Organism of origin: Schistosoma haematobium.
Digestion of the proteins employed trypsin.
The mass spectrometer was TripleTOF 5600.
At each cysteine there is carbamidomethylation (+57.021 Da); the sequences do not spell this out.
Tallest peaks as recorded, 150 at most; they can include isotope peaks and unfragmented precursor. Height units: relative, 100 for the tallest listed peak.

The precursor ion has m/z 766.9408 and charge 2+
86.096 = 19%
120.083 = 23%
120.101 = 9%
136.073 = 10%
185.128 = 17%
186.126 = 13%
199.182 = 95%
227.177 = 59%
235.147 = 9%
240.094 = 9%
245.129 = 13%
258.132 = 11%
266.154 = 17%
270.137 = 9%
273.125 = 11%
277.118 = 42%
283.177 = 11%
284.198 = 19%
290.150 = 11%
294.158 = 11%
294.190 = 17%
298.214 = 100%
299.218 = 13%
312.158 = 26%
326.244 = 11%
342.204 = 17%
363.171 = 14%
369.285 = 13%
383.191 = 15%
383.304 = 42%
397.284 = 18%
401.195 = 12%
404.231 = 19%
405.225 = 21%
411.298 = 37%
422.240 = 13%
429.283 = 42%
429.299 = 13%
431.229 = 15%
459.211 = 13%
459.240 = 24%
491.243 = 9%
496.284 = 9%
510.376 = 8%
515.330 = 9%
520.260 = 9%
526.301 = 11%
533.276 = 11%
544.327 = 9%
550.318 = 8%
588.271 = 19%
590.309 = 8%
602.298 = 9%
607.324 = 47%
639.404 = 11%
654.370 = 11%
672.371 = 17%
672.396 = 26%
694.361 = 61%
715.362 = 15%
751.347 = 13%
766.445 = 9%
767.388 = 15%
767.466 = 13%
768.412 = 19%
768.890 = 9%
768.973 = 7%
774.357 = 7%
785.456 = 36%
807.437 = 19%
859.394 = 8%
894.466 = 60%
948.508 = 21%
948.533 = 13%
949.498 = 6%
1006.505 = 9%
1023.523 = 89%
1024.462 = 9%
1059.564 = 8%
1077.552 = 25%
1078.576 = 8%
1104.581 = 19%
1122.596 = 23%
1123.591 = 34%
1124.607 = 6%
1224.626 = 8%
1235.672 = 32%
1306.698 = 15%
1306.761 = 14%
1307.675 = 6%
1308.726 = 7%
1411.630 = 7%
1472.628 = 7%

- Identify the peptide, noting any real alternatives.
  LIALVESLSGQQFK
Probability: 99%

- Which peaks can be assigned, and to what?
  immonium L/I	86.096
immonium F	120.083
internal-IA	185.128
a2	199.182
b2	227.177
internal-ALV	284.198
b3	298.214
b3 isotope	299.218
internal-LVE	342.204
a4	383.304
internal-IALV	397.284
y7++	404.231
b4	411.298
y3	422.240
b5	510.376
y4-NH3	533.276
y5	607.324
b6	639.404
y6	694.361
y7	807.437
y8	894.466
y9-NH3	1006.505
y9	1023.523
y10-H2O	1104.581
y10	1122.596
y11	1235.672
y12	1306.698

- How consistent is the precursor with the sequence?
  The expected m/z is 766.9378, making the error +3.9 ppm.

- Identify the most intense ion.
  m/z 298.214: b3, the first 3 residues (LIA), charge 1+.

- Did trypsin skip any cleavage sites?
  Zero missed sites.

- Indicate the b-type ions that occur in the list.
  b2, b3, b4, b5 and b6.